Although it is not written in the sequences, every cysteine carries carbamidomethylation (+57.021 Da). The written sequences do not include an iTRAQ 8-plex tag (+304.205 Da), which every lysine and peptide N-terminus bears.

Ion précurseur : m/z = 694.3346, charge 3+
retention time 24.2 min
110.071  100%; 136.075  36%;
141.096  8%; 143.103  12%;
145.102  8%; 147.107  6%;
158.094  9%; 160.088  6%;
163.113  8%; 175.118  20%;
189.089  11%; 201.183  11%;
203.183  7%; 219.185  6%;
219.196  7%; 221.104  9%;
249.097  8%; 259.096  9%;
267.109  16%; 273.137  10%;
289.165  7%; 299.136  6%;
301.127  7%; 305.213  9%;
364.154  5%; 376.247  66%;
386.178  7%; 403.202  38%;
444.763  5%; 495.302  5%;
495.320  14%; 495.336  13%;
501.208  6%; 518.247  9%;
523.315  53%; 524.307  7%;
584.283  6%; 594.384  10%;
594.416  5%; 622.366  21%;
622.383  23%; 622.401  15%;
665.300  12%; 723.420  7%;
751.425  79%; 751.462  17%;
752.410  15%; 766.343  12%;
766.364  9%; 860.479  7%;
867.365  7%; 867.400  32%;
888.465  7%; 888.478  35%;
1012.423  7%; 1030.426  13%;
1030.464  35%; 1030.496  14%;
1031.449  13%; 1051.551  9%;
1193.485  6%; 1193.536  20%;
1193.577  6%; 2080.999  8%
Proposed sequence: AFVEHYYTTFDNNR, 0.99
Modifications: only the fixed ones
Molecular formula: C88[13C]7H133N24[15N]O28
Theoretical neutral mass: 2079.9957 Da
Backbone bonds with an ion: 12 of 13
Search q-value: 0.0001
Taxon: Arachis hypogaea
Order not fixed by the main ion series: F10-D11
Interpreted peaks:
110.071  100% (Imm-H); 136.075  36% (Imm-Y);
141.096  8% (n/a); 143.103  12% (n/a);
145.102  8% (n/a); 147.107  6% (n/a);
158.094  9% (y1-NH3); 160.088  6% (n/a);
163.113  8% (n/a); 175.118  20% (y1);
189.089  11% (n/a); 201.183  11% (n/a);
203.183  7% (n/a); 219.185  6% (n/a);
219.196  7% (n/a); 221.104  9% (n/a);
249.097  8% (EH-H2O internal); 259.096  9% (n/a);
267.109  16% (EH internal); 273.137  10% (n/a);
289.165  7% (y2); 299.136  6% (n/a);
301.127  7% (HY internal); 305.213  9% (intact tag);
364.154  5% (n/a); 376.247  66% (b1);
386.178  7% (y3-NH3); 403.202  38% (y3);
444.763  5% (n/a); 495.302  5% (n/a);
495.320  14% (a2); 495.336  13% (n/a);
501.208  6% (y4-NH3); 518.247  9% (n/a);
523.315  53% (b2); 524.307  7% (n/a);
584.283  6% (n/a); 594.384  10% (a3);
594.416  5% (n/a); 622.366  21% (n/a);
622.383  23% (b3); 622.401  15% (n/a);
665.300  12% (y5); 723.420  7% (n/a);
751.425  79% (b4); 751.462  17% (n/a);
752.410  15% (n/a); 766.343  12% (y6);
766.364  9% (n/a); 860.479  7% (n/a);
867.365  7% (n/a); 867.400  32% (y7);
888.465  7% (n/a); 888.478  35% (b5);
1012.423  7% (y8-H2O); 1030.426  13% (n/a);
1030.464  35% (y8); 1030.496  14% (n/a);
1031.449  13% (n/a); 1051.551  9% (b6);
1193.485  6% (n/a); 1193.536  20% (y9);
1193.577  6% (n/a); 2080.999  8% (parent)

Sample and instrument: The sample under study is from Arachis hypogaea. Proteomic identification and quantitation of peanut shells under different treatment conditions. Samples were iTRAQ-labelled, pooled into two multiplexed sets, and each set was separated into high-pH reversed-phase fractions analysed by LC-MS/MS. Conditions of this sample: run type: fraction series; material: shell; extract: high-pH reversed-phase peptide fraction; itraq channels: mixed treatment conditions. Cleavage enzyme: trypsin. Data were collected on TripleTOF 5600.